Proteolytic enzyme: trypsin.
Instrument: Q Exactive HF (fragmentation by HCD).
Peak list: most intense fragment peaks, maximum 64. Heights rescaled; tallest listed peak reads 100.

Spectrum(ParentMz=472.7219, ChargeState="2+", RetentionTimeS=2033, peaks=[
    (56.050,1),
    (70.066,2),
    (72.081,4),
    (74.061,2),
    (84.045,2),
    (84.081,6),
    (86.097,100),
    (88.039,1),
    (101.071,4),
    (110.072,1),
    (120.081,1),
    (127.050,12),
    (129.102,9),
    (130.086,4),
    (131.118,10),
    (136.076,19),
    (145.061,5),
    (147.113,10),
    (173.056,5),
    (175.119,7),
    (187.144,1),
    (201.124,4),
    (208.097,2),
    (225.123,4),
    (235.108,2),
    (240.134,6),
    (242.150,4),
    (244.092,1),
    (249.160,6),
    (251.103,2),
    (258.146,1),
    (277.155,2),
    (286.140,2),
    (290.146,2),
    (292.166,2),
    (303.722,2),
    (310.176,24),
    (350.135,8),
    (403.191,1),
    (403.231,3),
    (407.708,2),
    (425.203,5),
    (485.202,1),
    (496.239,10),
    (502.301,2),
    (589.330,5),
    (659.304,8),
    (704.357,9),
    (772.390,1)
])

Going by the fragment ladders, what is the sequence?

The 2+ precursor at m/z 472.7219 corresponds to a neutral mass of 943.429 Da.

We read the y series from the C-terminus, starting from water plus a proton (19.018):
y1 147.113: +128.095 = K
y2 310.176: +163.063 = Y
y3 425.203: +115.027 = D
y4 496.239: +71.036 = A
y5 659.304: +163.065 = Y
y6 772.390: +113.086 = L/I
Last y ion to whole peptide (MH+): 172.05 = possibly D + G

Take a proton (1.007) as the start and read the b series from the N-terminus:
b2 173.056: +172.049 = possibly D + G
b3 286.140: +113.084 = L/I

Putting the steps together: [172.049 Da]LYADYK. This is not a full sequence. Any L could be I.

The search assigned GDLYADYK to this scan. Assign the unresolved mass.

GD weighs 172.048, for the gap of 172.049.
Total: 943.429 Da calculated, 943.429 Da from the precursor.

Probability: 99%
Fragment matches:
147.11 y1
310.18 y2
425.20 y3
496.24 y4
659.30 y5
772.39 y6
173.06 b2
286.14 b3
129.10 y1-18
130.09 y1-17
292.17 y2-18
145.06 a2
258.15 a3
235.11 internal-YA
249.16 internal-LY-28
277.16 internal-LY
350.14 internal-YAD
84.08 immonium K-17
86.10 immonium L/I
88.04 immonium D
136.08 immonium Y
Another precursor seems to contribute: LQDSVLDR, 2+, precursor 473.25. Ions: y1 175.12, b2 242.15, y2 290.15, y3 403.23, y4 502.30, y5 589.33, y6 704.36